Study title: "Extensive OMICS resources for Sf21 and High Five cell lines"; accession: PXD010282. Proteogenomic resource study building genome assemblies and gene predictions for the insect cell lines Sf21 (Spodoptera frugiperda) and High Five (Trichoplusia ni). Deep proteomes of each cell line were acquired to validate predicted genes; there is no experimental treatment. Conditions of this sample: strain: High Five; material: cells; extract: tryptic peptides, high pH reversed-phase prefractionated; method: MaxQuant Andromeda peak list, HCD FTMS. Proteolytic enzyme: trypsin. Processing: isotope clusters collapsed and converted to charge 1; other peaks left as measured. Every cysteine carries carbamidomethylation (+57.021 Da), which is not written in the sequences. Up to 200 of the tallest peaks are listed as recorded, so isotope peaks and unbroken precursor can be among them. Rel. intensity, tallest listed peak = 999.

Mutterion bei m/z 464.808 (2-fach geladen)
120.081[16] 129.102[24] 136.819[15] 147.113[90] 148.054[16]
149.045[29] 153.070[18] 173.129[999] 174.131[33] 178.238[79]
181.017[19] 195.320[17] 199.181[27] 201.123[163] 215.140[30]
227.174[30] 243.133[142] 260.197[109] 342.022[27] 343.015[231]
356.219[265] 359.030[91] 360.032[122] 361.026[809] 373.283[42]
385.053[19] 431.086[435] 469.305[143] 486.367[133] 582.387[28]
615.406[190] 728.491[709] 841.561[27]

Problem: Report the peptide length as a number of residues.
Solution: Residue count: 8.

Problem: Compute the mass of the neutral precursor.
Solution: In daltons, 927.601, from (m/z − 1.00728) × 2.

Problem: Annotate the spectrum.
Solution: 147.113 [y1], 260.197 [y2], 373.283 [y3], 486.367 [y4], 615.406 [y5], 728.491 [y6], 201.123 [b2], 129.102 [y1-H2O], 173.129 [a2], 199.181 [internal LL-CO], 215.140 [internal LE-CO], 227.174 [internal LL], 243.133 [internal LE], 356.219 [internal LLE], 469.305 [internal LLEL], 174.131 [a2 13C]

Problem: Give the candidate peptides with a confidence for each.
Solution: SLLELLLK
Est. probability: 0.99